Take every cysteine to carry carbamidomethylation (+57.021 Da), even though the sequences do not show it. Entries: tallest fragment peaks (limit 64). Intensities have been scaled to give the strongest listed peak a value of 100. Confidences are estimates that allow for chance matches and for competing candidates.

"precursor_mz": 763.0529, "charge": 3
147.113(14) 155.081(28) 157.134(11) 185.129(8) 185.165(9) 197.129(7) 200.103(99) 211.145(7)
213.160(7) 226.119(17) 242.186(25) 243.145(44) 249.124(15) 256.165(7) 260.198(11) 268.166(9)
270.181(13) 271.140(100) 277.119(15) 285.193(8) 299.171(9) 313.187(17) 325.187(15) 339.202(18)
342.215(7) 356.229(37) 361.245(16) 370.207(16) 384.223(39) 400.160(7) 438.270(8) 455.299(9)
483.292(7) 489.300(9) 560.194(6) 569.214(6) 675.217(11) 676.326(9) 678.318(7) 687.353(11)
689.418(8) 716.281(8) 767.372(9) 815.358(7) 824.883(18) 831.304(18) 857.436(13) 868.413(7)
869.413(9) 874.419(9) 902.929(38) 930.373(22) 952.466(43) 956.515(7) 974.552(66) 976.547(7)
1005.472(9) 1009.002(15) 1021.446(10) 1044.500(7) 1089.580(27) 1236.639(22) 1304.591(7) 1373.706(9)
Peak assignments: 271.140 -> b4; 200.103 -> b3; 974.552 -> y9; 243.145 -> a4; 952.466 -> y17²⁺; 384.223 -> b5; 902.929 -> y16²⁺; 356.229 -> a5; 1089.580 -> y10; 242.186 -> y2-H2O; 1236.639 -> y11; 824.883 -> y14²⁺; 313.187 -> GAAI internal; 361.245 -> y3; 1009.002 -> y18²⁺; 147.113 -> y1; 270.181 -> IVG internal; 157.134 -> AI-CO internal; 687.353 -> y12²⁺; 260.198 -> y2; 185.165 -> IV-CO internal; 767.372 -> y13²⁺; 455.299 -> a6; 489.300 -> y4; 1373.706 -> y12; 874.419 -> y15²⁺; 1005.472 -> b20-H2O²⁺; 185.129 -> AI internal; 689.418 -> y6; 483.292 -> b6; 256.165 -> AAI internal; 213.160 -> IV internal; 400.160 -> HFD internal; 560.194 -> N[+0.9840]CHF internal
Matches:
1. AGAAIVGVN[+0.9840]CHFDPSTSLQTIK [almost certain]
Formula: C99H159N27O33S; Precursor error: +2.4 ppm; Intensity explained: 70%; Backbone bonds with an ion: 16 of 21; Residues whose order the peaks leave open: A1-A3, P14-T16, S17-L18

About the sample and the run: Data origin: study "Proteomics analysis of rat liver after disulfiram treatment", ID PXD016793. The sample comes from Rattus norvegicus. The proteins underwent trypsin digestion. The instrument was Q Exactive, and the fragmentation method was HCD.